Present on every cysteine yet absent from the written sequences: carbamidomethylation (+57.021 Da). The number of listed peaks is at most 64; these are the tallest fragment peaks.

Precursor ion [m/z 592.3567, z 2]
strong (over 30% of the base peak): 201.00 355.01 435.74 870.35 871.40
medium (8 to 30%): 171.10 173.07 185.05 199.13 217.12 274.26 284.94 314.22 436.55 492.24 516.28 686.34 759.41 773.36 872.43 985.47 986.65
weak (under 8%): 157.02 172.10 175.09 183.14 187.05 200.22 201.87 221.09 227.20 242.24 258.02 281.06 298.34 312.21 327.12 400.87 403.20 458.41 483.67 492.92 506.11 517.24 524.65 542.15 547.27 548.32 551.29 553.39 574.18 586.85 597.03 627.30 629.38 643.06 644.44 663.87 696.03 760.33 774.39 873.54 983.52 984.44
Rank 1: SLLPSGIIEVR
Reliability: 99%
Next best: none found
Modifications: none | Molecular formula: C53H94N14O16 | Calculated mass: 1182.6972 Da | Precursor error: +1.4 ppm | Share of listed intensity explained: 55% | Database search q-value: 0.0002 | Protein: Glutamate 5-kinase (proB, D6GSA4) | Residues: 295-305 | Taxon: Filifactor alocis | Neutral mass: 1182.699 Da | Order not fixed by the main ion series: S1-L2
Ions assigned:
y8	870.35
b2	201.00
y8^2	435.74
y8 M+1	871.40
a2	173.07
y7	773.36
y9^2	492.24
y2	274.26
y4	516.28
y6	686.34
b3	314.22
y9	983.52
y1	175.09
y1-H2O	157.02
y3	403.20
b2-H2O	183.14
y5	629.38
y7 M+1	774.39

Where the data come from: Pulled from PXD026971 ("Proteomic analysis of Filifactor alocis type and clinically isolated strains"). Source organism: Filifactor alocis. The study compares the whole proteomes of a Filifactor alocis reference strain and nine clinical oral isolates by label-free quantification, in triplicate cultures per strain. Strains carrying the RTX toxin gene ftxA are compared with strains lacking it. The sample: material: cells; medium: fastidious anaerobe agar; time: 3 days; extract: tryptic digest (PreOmics iST). The digest was prepared with trypsin. Spectra from Orbitrap Fusion, fragmentation method HCD. Fragment tolerance: 0.5 m/z.